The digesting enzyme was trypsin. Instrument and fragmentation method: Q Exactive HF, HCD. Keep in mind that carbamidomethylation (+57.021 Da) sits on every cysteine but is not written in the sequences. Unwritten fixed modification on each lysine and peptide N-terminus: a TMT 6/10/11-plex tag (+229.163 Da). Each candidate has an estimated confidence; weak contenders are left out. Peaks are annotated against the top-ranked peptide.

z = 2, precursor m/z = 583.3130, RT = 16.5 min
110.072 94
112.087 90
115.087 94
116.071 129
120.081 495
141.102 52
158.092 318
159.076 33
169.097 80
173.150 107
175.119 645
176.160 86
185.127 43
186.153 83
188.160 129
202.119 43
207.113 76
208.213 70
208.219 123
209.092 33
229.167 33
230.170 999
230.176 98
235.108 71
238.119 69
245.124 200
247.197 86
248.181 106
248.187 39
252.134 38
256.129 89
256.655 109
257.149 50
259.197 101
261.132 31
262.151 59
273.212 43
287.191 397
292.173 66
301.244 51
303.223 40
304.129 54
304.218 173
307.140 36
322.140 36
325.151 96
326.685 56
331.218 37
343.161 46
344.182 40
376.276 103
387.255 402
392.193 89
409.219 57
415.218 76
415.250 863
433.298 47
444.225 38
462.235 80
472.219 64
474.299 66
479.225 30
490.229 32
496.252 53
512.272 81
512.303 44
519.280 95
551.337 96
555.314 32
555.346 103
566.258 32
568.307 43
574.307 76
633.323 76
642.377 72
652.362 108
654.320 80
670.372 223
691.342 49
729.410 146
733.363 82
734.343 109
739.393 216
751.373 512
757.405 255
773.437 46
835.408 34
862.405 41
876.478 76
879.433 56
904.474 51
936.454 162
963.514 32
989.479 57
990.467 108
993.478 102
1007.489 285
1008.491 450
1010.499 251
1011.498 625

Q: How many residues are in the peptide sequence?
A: A total of 9 residues.

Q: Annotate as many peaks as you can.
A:
mz,ion
175.12,y1 +R
262.15,y2 +S
409.22,y3 +F
496.25,y4 +S
654.32,y6 +AS
751.37,y7 +P
879.43,y8 +Q
287.19,b1 +G
415.25,b2 +Q
512.30,b3 +P
670.37,b5 +AS
757.41,b6 +S
904.47,b7 +F
158.09,y1-NH3
245.12,y2-NH3
392.19,y3-NH3
479.23,y4-NH3
566.26,y5-NH3
733.36,y7-H2O
734.34,y7-NH3
862.41,y8-NH3
652.36,b5-H2O
739.39,b6-H2O
259.20,a1
387.26,a2
642.38,a5
729.41,a6
876.48,a7
574.31,parent-H2O++
141.10,internal PA-CO
159.08,internal AS
169.10,internal PA
207.11,internal SF-CO
235.11,internal SF
238.12,internal PAS-H2O
256.13,internal PAS
304.13,internal SSF-H2O
322.14,internal SSF
343.16,internal PASS
490.23,internal PASSF
112.09,imm. R-NH3
120.08,imm. F
230.17,whole tag

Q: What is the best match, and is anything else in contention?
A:
1. GQPASSFSR 0.99